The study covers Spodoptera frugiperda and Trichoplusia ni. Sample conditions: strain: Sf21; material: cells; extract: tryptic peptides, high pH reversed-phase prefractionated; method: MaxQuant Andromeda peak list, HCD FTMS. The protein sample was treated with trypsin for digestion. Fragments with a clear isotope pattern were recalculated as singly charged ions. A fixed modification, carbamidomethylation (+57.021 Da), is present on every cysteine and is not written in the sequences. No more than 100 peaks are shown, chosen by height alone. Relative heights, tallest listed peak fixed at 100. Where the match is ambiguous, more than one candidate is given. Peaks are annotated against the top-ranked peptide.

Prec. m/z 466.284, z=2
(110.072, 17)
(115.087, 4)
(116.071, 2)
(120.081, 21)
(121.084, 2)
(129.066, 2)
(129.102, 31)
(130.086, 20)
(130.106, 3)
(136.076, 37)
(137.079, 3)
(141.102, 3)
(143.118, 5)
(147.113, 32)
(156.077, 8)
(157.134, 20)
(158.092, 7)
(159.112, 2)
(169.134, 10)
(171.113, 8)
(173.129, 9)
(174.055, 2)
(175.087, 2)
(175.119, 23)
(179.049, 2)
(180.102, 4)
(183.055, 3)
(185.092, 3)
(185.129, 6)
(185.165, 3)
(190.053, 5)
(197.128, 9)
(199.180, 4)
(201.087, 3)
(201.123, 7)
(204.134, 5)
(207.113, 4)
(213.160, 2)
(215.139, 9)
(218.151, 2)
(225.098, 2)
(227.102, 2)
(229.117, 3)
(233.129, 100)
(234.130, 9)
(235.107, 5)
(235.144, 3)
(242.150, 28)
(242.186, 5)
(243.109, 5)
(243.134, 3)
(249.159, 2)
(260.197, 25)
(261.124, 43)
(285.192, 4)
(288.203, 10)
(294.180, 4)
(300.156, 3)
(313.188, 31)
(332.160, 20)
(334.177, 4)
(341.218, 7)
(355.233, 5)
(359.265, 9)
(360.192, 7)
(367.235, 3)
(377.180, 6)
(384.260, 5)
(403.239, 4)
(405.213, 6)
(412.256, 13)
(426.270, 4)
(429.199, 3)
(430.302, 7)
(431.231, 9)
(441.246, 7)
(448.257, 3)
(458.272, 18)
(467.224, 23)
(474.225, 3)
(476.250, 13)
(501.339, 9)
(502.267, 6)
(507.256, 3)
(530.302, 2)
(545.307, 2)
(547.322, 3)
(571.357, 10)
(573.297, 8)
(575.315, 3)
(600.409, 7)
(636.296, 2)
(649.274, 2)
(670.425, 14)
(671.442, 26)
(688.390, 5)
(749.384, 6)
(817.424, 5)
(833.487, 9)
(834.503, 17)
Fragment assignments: 147.11 y1; 260.20 y2; 359.27 y3; 430.30 y4; 501.34 y5; 600.41 y6; 671.44 y7; 834.50 y8; 261.12 b2; 332.16 b3; 431.23 b4; 502.27 b5; 573.30 b6; 129.10 y1-H2O; 130.09 y1-NH3; 242.19 y2-H2O; 243.11 b2-H2O; 233.13 a2; 545.31 a6; 143.12 internal AV-CO; 171.11 internal AV; 185.17 internal VL-CO; 207.11 internal YA-CO; 213.16 internal VL; 235.11 internal YA; 242.15 internal AVA; 313.19 internal AVAA; 334.18 internal YAV; 341.22 internal VAAV; 355.23 internal AAVL; 405.21 internal YAVA; 136.08 immonium Y; 130.11 y1-H2O isotope; 137.08 immonium Y isotope; 234.13 a2 isotope
Sequences that fit:
1. PYAVAAVLK: near certain, 99%
Calculated mass: 930.5539 Da; Neutral mass: 930.553 Da